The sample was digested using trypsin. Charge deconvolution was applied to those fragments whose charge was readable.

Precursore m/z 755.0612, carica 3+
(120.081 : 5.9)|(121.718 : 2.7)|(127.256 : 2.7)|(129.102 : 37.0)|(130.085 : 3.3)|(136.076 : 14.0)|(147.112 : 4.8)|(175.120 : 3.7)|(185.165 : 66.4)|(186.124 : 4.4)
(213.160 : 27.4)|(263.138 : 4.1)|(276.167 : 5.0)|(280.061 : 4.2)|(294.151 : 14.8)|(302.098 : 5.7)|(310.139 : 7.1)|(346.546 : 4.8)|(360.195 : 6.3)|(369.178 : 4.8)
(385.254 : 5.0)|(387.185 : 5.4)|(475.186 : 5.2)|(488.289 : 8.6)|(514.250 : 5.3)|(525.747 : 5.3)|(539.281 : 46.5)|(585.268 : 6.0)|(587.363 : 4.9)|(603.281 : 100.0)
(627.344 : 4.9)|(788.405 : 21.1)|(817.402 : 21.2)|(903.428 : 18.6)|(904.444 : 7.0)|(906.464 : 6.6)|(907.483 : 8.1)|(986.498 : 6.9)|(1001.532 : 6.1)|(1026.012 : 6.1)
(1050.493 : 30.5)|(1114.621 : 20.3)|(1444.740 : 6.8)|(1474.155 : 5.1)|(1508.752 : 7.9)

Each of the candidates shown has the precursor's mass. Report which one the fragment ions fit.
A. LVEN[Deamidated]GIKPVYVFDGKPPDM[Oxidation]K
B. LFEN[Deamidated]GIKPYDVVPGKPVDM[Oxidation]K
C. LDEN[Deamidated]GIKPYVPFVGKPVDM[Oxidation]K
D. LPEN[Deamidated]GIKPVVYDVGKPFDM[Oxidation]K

Choose A, LVEN[Deamidated]GIKPVYVFDGKPPDM[Oxidation]K. Matched b and y ions: 13 for A, 2 for B, 2 for C and 2 for D.

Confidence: high
Fragment annotation:
- y1, 147.11
- y2, 294.15
- y5, 603.28
- y7, 788.41
- y8, 903.43
- y9, 1050.49
- y9++, 525.75
- y13, 1508.75
- y18++, 1026.01
- b2, 213.16
- b5, 514.25
- b6, 627.34
- b10, 1114.62
- y1-H2O, 129.10
- y1-NH3, 130.09
- y5-CH4SO, 539.28
- y5-H2O, 585.27
- y9-CH4SO, 986.50
- y13-CH4SO, 1444.74
- a2, 185.17
- GK internal, 186.12
- VY internal, 263.14
- EN[Deamidated]G internal, 302.10
- PPD internal, 310.14
- PVY internal, 360.20
- KPVY internal, 488.29
- Imm-F, 120.08
- Imm-Y, 136.08